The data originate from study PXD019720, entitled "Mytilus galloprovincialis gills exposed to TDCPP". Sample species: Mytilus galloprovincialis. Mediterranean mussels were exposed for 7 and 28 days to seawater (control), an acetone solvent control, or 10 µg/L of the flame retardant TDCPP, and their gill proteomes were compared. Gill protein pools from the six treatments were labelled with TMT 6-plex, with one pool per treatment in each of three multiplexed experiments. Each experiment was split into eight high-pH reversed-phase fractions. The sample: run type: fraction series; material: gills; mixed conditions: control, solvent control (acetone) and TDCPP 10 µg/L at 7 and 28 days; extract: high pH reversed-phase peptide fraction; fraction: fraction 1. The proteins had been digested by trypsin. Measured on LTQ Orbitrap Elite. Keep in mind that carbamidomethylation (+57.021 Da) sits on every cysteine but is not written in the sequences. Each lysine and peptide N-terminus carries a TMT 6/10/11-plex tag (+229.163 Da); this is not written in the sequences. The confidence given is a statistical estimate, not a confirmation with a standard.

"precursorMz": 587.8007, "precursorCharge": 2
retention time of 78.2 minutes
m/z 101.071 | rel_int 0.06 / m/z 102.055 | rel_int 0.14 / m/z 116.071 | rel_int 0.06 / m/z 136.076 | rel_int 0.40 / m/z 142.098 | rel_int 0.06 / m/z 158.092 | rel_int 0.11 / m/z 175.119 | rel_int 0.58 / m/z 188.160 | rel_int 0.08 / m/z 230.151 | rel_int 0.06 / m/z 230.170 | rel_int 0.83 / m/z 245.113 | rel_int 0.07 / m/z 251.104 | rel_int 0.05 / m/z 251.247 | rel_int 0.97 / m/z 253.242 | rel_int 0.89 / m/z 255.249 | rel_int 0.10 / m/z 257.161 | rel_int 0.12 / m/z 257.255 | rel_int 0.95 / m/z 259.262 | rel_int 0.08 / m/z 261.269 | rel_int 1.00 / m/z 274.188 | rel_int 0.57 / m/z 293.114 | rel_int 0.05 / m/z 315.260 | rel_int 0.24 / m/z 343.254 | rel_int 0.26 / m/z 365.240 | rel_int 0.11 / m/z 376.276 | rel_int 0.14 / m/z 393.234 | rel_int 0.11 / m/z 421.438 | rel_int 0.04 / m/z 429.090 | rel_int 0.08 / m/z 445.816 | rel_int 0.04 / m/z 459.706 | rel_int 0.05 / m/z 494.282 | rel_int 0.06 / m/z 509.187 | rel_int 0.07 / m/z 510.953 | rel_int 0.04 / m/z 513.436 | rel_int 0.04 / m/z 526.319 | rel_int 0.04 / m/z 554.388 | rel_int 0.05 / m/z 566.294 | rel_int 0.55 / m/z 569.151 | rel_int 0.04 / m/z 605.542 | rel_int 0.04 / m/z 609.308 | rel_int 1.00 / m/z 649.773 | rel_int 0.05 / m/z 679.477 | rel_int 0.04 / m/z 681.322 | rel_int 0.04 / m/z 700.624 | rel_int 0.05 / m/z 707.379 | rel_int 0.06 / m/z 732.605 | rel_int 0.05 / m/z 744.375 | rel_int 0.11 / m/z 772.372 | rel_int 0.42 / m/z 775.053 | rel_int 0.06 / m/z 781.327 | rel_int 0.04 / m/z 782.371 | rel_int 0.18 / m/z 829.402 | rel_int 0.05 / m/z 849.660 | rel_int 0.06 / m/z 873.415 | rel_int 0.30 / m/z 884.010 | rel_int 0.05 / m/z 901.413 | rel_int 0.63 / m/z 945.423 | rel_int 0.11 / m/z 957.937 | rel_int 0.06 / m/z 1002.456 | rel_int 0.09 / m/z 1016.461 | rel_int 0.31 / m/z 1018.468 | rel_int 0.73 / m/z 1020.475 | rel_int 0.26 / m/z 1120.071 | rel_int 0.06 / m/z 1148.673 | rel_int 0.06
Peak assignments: {"609.308": "b3", "230.170": "cleaved tag", "901.413": "b5", "175.119": "y1", "274.188": "y2", "566.294": "y4", "772.372": "b4", "136.076": "imm Y", "873.415": "a5", "782.371": "y6", "102.055": "imm E", "257.161": "y2-NH3", "365.240": "a1", "744.375": "a4", "158.092": "y1-NH3", "393.234": "b1", "509.187": "internal TDYE", "494.282": "b2", "681.322": "y5"}
Proposed sequence: YTDYEVR (99%)
Modifications: only the fixed ones
Monoisotopic mass: 1173.5869 Da
Precursor mass error: -0.0 ppm
Share of listed intensity explained: 45%
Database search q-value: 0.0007
Protein match: Sorting nexin-3 (MGAL_10B035905, A0A8B6CN16)
Residues: 46-52
Observed mass: 1173.587 Da